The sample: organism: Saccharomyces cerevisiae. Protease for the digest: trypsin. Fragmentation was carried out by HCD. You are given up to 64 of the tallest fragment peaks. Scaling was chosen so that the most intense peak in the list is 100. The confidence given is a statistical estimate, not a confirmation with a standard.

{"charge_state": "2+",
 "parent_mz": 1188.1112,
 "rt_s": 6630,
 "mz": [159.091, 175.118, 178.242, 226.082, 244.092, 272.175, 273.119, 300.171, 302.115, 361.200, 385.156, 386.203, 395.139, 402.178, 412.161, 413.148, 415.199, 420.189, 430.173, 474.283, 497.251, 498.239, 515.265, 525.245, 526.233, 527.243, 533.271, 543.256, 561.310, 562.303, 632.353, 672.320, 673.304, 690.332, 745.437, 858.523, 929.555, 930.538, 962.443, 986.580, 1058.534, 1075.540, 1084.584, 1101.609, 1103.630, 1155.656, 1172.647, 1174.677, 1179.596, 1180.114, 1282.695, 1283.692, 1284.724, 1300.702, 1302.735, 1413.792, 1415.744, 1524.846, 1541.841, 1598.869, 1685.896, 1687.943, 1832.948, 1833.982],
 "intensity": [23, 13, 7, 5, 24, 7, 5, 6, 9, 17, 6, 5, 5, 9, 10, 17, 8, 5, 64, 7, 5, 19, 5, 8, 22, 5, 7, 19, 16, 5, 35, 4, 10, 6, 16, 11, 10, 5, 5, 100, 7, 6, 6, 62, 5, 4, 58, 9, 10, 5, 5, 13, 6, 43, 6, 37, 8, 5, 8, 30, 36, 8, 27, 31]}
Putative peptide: QDWIFSGQLQAN[Deamidated]GALIASLWR (confident)
Formula: C109H163N29O31; Monoisotopic mass: 2374.2070 Da; Mass error: +0.4 ppm; Explained intensity: 85%; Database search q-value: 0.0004
Ions assigned: immonium W = 159.091, y1 = 175.118, b2-H2O = 226.082, b2 = 244.092, internal-WI-CO = 272.175, internal-SGQ = 273.119, internal-WI = 300.171, internal-DW = 302.115, y2 = 361.200, internal-SGQL = 386.203, a3 = 402.178, b3-H2O = 412.161, b3-NH3 = 413.148, internal-DWI = 415.199, internal-FSGQ = 420.189, b3 = 430.173, y3 = 474.283, a4 = 515.265, b4-H2O = 525.245, b4-NH3 = 526.233, b4 = 543.256, y4 = 561.310, y5 = 632.353, b5-H2O = 672.320, b5-NH3 = 673.304, b5 = 690.332, y6 = 745.437, y7 = 858.523, y8 = 929.555, b8 = 962.443, y9 = 986.580, b9 = 1075.540, y10-NH3 = 1084.584, y10 = 1101.609, y11 = 1172.647, prec-NH3^2 = 1179.596, y12-H2O = 1282.695, y12-NH3 = 1283.692, y12 = 1300.702, y13 = 1413.792, y14-NH3 = 1524.846, y14 = 1541.841, y15 = 1598.869, y16 = 1685.896, y17 = 1832.948